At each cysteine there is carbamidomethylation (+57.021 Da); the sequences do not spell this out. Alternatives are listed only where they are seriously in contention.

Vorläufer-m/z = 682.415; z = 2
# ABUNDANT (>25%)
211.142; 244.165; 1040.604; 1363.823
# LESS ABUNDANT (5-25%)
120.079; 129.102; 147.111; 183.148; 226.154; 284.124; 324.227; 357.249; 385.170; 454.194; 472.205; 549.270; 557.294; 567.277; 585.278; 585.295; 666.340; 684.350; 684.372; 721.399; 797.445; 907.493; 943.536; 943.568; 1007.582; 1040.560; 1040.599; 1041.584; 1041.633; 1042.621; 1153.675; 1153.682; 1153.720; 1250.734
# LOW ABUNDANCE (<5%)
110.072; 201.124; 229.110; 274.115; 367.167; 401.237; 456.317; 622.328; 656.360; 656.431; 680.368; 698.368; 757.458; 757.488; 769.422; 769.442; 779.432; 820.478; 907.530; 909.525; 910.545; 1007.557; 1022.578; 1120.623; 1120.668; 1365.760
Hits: {"LPLPGETSIVLPK": 0.99}
Molecular formula: C64H110N14O18 | Theoretical neutral mass: 1362.8123 Da | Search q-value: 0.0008 | Protein: Glucosidase II subunit alpha (MS3_00005129, A0A095AJU5) | Location: 896-908 | Protein's organism: Schistosoma haematobium | Neutral mass: 1362.815 Da
Assignments:
m/z 129.102: y(1)-H2O+
m/z 147.111: y(1)+
m/z 183.148: a(2)+
m/z 211.142: b(2)+
m/z 226.154: y(2)-H2O+
m/z 244.165: y(2)+
m/z 284.124: internal-PGE
m/z 324.227: b(3)+
m/z 357.249: y(3)+
m/z 385.170: internal-PGET
m/z 401.237: internal-TSIV
m/z 456.317: y(4)+
m/z 472.205: internal-PGETS
m/z 656.431: y(6)+
m/z 757.488: y(7)+
m/z 943.536: y(9)+
m/z 1007.582: b(10)+
m/z 1022.578: y(10)-H2O+
m/z 1040.599: y(10)+
m/z 1120.668: b(11)+
m/z 1153.682: y(11)+
m/z 1250.734: y(12)+
m/z 1363.823: precursor+

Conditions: Sample species: Schistosoma haematobium. For digestion, trypsin was used. The mass spectrometer used for acquisition was TripleTOF 5600.